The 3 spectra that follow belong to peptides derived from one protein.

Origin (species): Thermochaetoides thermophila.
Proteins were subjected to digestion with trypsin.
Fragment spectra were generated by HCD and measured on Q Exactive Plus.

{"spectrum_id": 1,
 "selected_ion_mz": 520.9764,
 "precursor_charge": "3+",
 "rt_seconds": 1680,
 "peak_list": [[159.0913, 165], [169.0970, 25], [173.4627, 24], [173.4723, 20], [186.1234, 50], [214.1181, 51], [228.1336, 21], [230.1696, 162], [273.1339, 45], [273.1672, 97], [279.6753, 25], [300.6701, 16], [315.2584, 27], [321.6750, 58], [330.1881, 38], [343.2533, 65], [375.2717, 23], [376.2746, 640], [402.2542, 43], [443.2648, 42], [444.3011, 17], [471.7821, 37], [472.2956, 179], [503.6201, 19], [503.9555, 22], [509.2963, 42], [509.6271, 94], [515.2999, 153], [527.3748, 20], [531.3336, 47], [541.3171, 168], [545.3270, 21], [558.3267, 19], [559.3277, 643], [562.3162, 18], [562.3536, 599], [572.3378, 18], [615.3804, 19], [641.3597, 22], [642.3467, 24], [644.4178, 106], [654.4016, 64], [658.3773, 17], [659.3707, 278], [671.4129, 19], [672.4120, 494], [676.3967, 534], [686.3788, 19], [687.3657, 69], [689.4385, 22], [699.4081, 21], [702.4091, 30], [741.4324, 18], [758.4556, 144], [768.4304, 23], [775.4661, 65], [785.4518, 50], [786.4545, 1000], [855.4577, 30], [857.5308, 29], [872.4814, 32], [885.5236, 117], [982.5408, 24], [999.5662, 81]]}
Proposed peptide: (tmt)-LESLNVNWK(tmt)
How sure: 0.99
What each peak is: 159.0913 = Imm-W | 186.1234 = int. NV-CO | 214.1181 = int. NV | 228.1336 = int. LN | 230.1696 = whole tag | 273.1672 = y2-NH3(2+) | 315.2584 = a1 | 330.1881 = y3-NH3(2+) | 343.2533 = b1 | 376.2746 = y1 | 444.3011 = a2 | 472.2956 = b2 | 515.2999 = p-NH3(3+) | 531.3336 = a3 | 541.3171 = b3-H2O | 559.3277 = b3 | 562.3536 = y2 | 644.4178 = a4 | 654.4016 = b4-H2O | 659.3707 = y3-NH3 | 672.4120 = b4 | 676.3967 = y3 | 758.4556 = a5 | 775.4661 = y4 | 786.4545 = b5 | 857.5308 = a6 | 872.4814 = y5-NH3 | 885.5236 = b6 | 982.5408 = b7-NH3 | 999.5662 = b7

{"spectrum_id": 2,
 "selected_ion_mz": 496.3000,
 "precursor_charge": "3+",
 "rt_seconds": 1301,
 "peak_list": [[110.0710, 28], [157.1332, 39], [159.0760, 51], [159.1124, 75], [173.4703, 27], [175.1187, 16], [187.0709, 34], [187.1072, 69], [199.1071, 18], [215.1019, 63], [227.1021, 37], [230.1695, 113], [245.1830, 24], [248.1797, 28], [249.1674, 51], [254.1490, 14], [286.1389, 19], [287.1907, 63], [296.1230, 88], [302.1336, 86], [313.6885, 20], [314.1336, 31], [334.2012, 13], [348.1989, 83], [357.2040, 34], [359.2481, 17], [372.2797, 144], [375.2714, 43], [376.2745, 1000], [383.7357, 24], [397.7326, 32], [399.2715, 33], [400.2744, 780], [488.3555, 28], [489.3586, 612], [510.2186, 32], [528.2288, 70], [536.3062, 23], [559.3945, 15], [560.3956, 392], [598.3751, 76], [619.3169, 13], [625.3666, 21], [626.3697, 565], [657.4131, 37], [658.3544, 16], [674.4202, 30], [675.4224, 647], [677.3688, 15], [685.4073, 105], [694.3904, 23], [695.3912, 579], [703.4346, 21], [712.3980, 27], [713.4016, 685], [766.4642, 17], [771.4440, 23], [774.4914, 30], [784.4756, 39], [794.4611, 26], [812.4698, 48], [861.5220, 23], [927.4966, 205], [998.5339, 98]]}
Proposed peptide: (tmt)-GIPESVDAIK(tmt)
How sure: 0.99
What each peak is: 159.0760 = int. DA-CO | 159.1124 = int. SV-CO | 187.0709 = int. DA | 187.1072 = int. SV | 199.1071 = int. PE-CO | 215.1019 = int. VD | 227.1021 = int. PE | 230.1695 = whole tag | 245.1830 = y2(2+) | 286.1389 = int. VDA | 287.1907 = b1 | 296.1230 = int. PES-H2O | 302.1336 = int. SVD | 314.1336 = int. PES | 359.2481 = y1-NH3 | 372.2797 = a2 | 376.2745 = y1 | 400.2744 = b2 | 489.3586 = y2 | 528.2288 = int. PESVD | 560.3956 = y3 | 598.3751 = a4 | 626.3697 = b4 | 657.4131 = y4-H2O | 675.4224 = y4 | 685.4073 = a5 | 695.3912 = b5-H2O | 713.4016 = b5 | 774.4914 = y5 | 784.4756 = a6 | 794.4611 = b6-H2O | 812.4698 = b6 | 861.5220 = y6 | 927.4966 = b7 | 998.5339 = b8

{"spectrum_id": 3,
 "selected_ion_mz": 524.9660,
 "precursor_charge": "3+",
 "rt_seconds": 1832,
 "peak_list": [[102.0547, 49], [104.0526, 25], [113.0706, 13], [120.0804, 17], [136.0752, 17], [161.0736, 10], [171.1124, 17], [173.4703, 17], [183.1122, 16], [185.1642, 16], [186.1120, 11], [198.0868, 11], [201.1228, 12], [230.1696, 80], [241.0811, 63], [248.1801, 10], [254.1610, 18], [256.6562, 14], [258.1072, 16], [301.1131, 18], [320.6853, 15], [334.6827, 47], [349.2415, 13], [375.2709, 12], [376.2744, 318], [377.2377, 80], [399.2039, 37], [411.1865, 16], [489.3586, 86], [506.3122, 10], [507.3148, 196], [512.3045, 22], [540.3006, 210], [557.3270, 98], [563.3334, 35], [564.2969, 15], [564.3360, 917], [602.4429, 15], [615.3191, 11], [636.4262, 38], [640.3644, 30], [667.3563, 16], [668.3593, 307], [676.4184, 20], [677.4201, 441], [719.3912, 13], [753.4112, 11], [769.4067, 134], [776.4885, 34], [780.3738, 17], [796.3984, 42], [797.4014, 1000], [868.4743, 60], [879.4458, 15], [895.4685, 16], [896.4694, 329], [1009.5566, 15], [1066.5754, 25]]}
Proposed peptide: (tmt)-FYQEVLGMK(tmt)
How sure: 0.99
What each peak is: 102.0547 = Imm-E | 104.0526 = Imm-M | 120.0804 = Imm-F | 136.0752 = Imm-Y | 171.1124 = int. LG | 230.1696 = whole tag | 254.1610 = y2(2+) | 258.1072 = int. QE | 349.2415 = a1 | 376.2744 = y1 | 377.2377 = b1 | 507.3148 = y2 | 512.3045 = a2 | 540.3006 = b2 | 564.3360 = y3 | 640.3644 = a3 | 668.3593 = b3 | 677.4201 = y4 | 769.4067 = a4 | 776.4885 = y5 | 780.3738 = b4-NH3 | 797.4014 = b4 | 868.4743 = a5 | 879.4458 = b5-NH3 | 896.4694 = b5 | 1009.5566 = b6 | 1066.5754 = b7

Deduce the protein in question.
Lactoylglutathione lyase (CTHT_0043200, G0SAR3, Chaetomium thermophilum).

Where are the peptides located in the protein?
FYQEVLGMK (187-195), GIPESVDAIK (219-228), LESLNVNWK (277-285).

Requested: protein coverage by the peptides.
28/325 residues (9%).